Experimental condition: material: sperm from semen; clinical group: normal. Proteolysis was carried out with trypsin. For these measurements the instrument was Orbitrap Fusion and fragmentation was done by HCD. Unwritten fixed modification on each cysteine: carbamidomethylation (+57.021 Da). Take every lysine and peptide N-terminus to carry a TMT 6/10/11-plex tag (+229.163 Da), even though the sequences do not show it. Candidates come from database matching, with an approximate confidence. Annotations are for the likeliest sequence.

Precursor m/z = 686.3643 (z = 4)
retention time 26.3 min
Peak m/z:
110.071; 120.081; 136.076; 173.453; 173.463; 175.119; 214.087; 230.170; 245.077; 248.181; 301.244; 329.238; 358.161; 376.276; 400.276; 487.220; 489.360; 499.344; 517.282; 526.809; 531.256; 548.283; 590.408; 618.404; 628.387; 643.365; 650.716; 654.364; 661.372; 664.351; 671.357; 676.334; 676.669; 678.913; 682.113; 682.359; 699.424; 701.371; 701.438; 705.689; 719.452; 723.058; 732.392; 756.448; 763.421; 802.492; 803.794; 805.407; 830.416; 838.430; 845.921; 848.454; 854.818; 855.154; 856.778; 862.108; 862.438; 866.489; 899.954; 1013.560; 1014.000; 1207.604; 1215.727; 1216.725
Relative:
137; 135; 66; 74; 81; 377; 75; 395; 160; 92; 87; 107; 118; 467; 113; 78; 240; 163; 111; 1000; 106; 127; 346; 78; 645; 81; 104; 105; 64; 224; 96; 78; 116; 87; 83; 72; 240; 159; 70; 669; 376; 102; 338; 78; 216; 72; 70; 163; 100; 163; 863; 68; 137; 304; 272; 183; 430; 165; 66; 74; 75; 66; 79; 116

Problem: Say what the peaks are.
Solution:
526.809: y6++
845.921: b13++
705.689: y15+++
628.387: b4
230.170: tag ion
175.119: y1
732.392: b15+++
856.778: b18+++
699.424: b5
499.344: b3
805.407: y18+++
701.371: y9++
120.081: imm F
548.283: y4
400.276: b2
329.238: b1
531.256: y4-NH3
830.416: y11++
671.357: b10++
301.244: a1
682.113: precursor-NH3++++
1014.000: y14-NH3++
682.359: precursor-NH3++++ M+1
1207.604: y18++
899.954: y12-NH3++
136.076: imm Y

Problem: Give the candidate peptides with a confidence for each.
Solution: VAVEAPMREEYADFKPFER, 99%